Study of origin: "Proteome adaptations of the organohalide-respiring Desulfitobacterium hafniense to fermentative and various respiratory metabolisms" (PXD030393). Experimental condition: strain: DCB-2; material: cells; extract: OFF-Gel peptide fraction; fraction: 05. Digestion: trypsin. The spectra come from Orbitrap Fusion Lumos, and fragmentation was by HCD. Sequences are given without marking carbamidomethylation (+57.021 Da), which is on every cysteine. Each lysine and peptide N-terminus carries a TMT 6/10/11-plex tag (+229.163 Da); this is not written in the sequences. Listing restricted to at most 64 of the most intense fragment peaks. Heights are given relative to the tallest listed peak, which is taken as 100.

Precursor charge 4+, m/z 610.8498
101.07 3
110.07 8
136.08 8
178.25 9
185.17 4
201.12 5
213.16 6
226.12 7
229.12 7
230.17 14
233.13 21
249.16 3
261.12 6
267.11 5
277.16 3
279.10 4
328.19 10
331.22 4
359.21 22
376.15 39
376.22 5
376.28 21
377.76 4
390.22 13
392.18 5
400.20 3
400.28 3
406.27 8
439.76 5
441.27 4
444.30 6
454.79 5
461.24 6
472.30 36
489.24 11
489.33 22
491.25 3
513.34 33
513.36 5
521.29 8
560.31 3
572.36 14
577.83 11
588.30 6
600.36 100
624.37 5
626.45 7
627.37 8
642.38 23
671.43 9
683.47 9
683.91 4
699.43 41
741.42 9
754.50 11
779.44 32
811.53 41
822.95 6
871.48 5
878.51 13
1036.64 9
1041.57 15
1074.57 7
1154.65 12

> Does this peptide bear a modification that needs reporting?
No, none to report.

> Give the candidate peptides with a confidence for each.
#1 ELQVPYDLVLYVHEHK | 0.99

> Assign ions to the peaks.
101.07 -> imm. Q, 110.07 -> imm. H, 136.08 -> imm. Y, 185.17 -> internal LV-CO, 201.12 -> internal DL-CO, 213.16 -> internal LV, 229.12 -> internal DL, 230.17 -> tag ion, 233.13 -> internal PY-CO, 249.16 -> internal LY-CO, 261.12 -> internal PY, 267.11 -> internal HE, 277.16 -> internal LY, 279.10 -> internal YD, 328.19 -> internal DLV, 331.22 -> a1, 359.21 -> b1, 376.15 -> internal PYD, 376.22 -> internal VLY, 376.28 -> y1, 390.22 -> y4^2, 392.18 -> internal YDL, 400.20 -> internal YVH, 439.76 -> y5^2, 441.27 -> internal DLVL, 444.30 -> a2, 472.30 -> b2, 489.24 -> internal PYDL, 491.25 -> internal YDLV, 513.34 -> y2, 521.29 -> y6^2, 572.36 -> a3, 577.83 -> y7^2, 588.30 -> internal PYDLV, 600.36 -> b3, 624.37 -> y3-H2O, 627.37 -> y8^2, 642.38 -> y3, 671.43 -> a4, 683.91 -> y9^2, 699.43 -> b4, 741.42 -> y10^2, 779.44 -> y4, 822.95 -> y11^2, 871.48 -> y12^2, 878.51 -> y5, 1041.57 -> y6, 1074.57 -> b7, 1154.65 -> y7

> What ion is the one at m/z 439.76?
Assignment for m/z 439.76: y5^2, i.e. the last 5 residues (VHEHK), charge 2+.

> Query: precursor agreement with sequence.
The calculated value is m/z 610.8465, and the resulting error is +5.5 ppm.

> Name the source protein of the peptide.
Pyridoxal 5'-phosphate synthase subunit PdxS (pdxS, B8FZR3), residues 187 to 202.